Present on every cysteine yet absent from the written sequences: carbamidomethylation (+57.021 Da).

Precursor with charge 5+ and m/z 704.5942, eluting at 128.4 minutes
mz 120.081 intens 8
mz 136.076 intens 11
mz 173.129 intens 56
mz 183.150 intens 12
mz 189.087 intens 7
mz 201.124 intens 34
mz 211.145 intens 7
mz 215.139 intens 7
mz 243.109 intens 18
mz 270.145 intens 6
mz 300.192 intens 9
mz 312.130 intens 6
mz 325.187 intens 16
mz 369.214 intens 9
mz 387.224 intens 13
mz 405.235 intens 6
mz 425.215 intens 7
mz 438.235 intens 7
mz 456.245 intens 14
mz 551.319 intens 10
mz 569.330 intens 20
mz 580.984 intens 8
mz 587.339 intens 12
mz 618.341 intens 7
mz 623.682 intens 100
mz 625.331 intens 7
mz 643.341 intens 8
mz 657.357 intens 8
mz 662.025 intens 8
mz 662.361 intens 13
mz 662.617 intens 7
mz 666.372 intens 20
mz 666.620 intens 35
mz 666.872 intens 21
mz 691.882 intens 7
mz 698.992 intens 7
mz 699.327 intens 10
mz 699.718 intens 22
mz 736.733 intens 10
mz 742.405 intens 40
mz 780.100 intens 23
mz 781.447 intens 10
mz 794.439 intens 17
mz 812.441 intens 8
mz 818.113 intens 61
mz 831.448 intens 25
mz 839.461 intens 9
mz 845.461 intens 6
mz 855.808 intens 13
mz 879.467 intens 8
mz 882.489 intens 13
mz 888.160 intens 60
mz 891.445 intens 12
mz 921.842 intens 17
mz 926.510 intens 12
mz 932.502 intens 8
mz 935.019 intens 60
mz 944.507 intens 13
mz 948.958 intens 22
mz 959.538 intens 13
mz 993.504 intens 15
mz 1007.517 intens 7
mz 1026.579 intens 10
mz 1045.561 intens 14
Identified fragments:
y15++ 935.019
y15+++ 623.682
y16+++ +D 662.025
y17+++ +I 699.718
y18+++ +Q 742.405
y19+++ +L 780.100
y20+++ +N 818.113
y21+++ +L 855.808
y22+++ +P 888.160
y23+++ +T 921.842
y24+++ +L 959.538
b2 +TV 201.124
b6 643.341
y15-NH3++ 926.510
b4-H2O 425.215
b6-H2O 625.331
b8-H2O 839.461
a2 173.129
int. PL-CO 183.150
int. PL 211.145
int. LT 215.139
int. NQ 243.109
int. PLN 325.187
y16+++ isotope 662.361
Possible peptides:
- TVNQSLLTPLNLQIDPSIQRVRTEEREQIK	strong
Formula: C151H260N46O50 | Mass error: +3.7 ppm | Matched intensity: 57% | Precursor neutral mass: 3517.935 Da | Residues the ladder does not order: T1-V2, N3-L6, P16-K30

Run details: Taxon: Homo sapiens. Experimental condition: material: stimulated saliva; extract: LysC and trypsin digest; method: nano-LC C18 reversed phase, Q Exactive HF, top12 DDA HCD. Fragment ions were generated by HCD.